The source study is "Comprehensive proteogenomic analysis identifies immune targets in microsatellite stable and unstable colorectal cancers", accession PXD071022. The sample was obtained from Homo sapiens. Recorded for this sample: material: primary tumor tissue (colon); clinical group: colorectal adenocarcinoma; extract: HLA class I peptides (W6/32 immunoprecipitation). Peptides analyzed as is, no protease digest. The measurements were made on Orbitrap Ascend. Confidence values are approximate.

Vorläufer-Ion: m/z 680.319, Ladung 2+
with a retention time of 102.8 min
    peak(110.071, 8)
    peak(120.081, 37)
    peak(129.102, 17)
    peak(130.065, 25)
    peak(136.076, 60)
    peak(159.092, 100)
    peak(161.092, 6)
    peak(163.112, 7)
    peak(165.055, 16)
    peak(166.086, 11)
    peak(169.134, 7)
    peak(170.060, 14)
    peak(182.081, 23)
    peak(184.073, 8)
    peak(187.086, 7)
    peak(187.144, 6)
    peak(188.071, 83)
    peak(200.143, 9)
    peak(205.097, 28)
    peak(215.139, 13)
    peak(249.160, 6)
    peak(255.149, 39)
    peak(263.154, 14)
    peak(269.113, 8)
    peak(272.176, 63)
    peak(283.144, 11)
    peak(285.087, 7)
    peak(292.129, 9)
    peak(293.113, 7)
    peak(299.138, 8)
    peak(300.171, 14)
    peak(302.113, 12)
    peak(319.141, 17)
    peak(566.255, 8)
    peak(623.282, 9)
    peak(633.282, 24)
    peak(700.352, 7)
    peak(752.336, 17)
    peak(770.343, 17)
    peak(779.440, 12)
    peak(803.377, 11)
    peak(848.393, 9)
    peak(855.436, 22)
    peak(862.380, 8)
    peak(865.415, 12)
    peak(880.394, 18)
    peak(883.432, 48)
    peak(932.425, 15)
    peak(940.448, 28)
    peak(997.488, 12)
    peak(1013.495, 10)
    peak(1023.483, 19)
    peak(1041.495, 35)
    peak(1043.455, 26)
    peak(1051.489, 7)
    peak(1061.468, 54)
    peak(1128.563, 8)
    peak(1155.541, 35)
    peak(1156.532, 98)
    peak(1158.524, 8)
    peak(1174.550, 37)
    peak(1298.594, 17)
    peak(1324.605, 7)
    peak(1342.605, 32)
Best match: TSYRDFLGTNW (near certain)
PTMs: none; Formula: C62H86N16O19; Monoisotopic mass: 1358.6255 Da; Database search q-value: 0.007; Protein: Uridine diphosphate glucose pyrophosphatase NUDT22 (NUDT22, Q9BRQ3); Location: 85-95; Organism: Homo sapiens; Order not fixed by the main ion series: T1-D5
Peaks accounted for:
    peak(110.071, 8) [unknown]
    peak(120.081, 37) [immonium F]
    peak(129.102, 17) [unknown]
    peak(130.065, 25) [unknown]
    peak(136.076, 60) [immonium Y]
    peak(159.092, 100) [immonium W]
    peak(161.092, 6) [a2]
    peak(163.112, 7) [unknown]
    peak(165.055, 16) [unknown]
    peak(166.086, 11) [unknown]
    peak(169.134, 7) [unknown]
    peak(170.060, 14) [unknown]
    peak(182.081, 23) [unknown]
    peak(184.073, 8) [unknown]
    peak(187.086, 7) [y1-H2O]
    peak(187.144, 6) [unknown]
    peak(188.071, 83) [unknown]
    peak(200.143, 9) [unknown]
    peak(205.097, 28) [y1]
    peak(215.139, 13) [unknown]
    peak(249.160, 6) [unknown]
    peak(255.149, 39) [unknown]
    peak(263.154, 14) [unknown]
    peak(269.113, 8) [unknown]
    peak(272.176, 63) [unknown]
    peak(283.144, 11) [unknown]
    peak(285.087, 7) [unknown]
    peak(292.129, 9) [unknown]
    peak(293.113, 7) [unknown]
    peak(299.138, 8) [unknown]
    peak(300.171, 14) [unknown]
    peak(302.113, 12) [y2-NH3]
    peak(319.141, 17) [y2]
    peak(566.255, 8) [unknown]
    peak(623.282, 9) [b5]
    peak(633.282, 24) [unknown]
    peak(700.352, 7) [unknown]
    peak(752.336, 17) [b6-H2O]
    peak(770.343, 17) [b6]
    peak(779.440, 12) [unknown]
    peak(803.377, 11) [unknown]
    peak(848.393, 9) [unknown]
    peak(855.436, 22) [a7]
    peak(862.380, 8) [unknown]
    peak(865.415, 12) [b7-H2O]
    peak(880.394, 18) [unknown]
    peak(883.432, 48) [b7]
    peak(932.425, 15) [unknown]
    peak(940.448, 28) [b8]
    peak(997.488, 12) [unknown]
    peak(1013.495, 10) [unknown]
    peak(1023.483, 19) [b9-H2O]
    peak(1041.495, 35) [b9]
    peak(1043.455, 26) [unknown]
    peak(1051.489, 7) [unknown]
    peak(1061.468, 54) [unknown]
    peak(1128.563, 8) [unknown]
    peak(1155.541, 35) [b10]
    peak(1156.532, 98) [unknown]
    peak(1158.524, 8) [unknown]
    peak(1174.550, 37) [unknown]
    peak(1298.594, 17) [unknown]
    peak(1324.605, 7) [unknown]
    peak(1342.605, 32) [unknown]